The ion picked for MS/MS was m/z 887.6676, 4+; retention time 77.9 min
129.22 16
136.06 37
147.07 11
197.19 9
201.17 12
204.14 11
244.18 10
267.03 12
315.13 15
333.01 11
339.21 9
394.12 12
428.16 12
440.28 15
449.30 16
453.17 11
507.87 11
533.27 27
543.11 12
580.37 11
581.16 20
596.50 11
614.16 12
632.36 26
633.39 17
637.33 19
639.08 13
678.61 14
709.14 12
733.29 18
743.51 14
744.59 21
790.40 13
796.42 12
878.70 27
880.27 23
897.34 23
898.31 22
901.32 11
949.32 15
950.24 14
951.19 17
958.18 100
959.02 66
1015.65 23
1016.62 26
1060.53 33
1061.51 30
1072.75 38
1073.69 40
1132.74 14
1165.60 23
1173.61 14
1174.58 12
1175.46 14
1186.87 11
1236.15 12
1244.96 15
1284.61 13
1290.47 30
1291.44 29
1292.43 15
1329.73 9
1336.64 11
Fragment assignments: 147.07 y(1); 204.14 y(2); 333.01 y(3); 533.27 y(5); 632.36 y(6); 1060.53 y(11); 1173.61 y(12); 744.59 y(15)²⁺; 958.18 y(19)²⁺; 1015.65 y(20)²⁺; 1072.75 y(21)²⁺; 1186.87 y(23)²⁺; 267.03 b(2); 453.17 b(3); 581.16 b(4); 796.42 b(6); 897.34 b(7); 449.30 b(7)²⁺; 1175.46 b(9); 1290.47 b(10); 315.13 y(3)-H2O; 136.06 immonium Y; 1174.58 y(12) 13C; 1291.44 b(10) 13C
Hits:
1) HEWQTNTYDDINDPCNLADKLGGNTVVSLEGK picked at isotope +1 0.98
Modified residues: none; Explained intensity: 45%; Bond coverage: 18 of 31; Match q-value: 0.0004; Protein: Cofilin-1-B (cfl1-b, P45593); Taxon: Xenopus laevis; Measured neutral mass: 3546.641 Da (M+1 peak); Order not shown by the fragments: H1-E2, T5-N6, Y8-D9, P14-L17, A18-K20, G22-V26, S28-L29

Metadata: Origin (species): Xenopus laevis. Sample details: material: egg extract; extract: biotinylated H3.3 N-terminal tail peptide pull-down, streptavidin beads. For digestion, trypsin was used. MS/MS on Orbitrap Fusion, fragmentation by HCD. The fragment scans are low resolution (about ±0.5 m/z).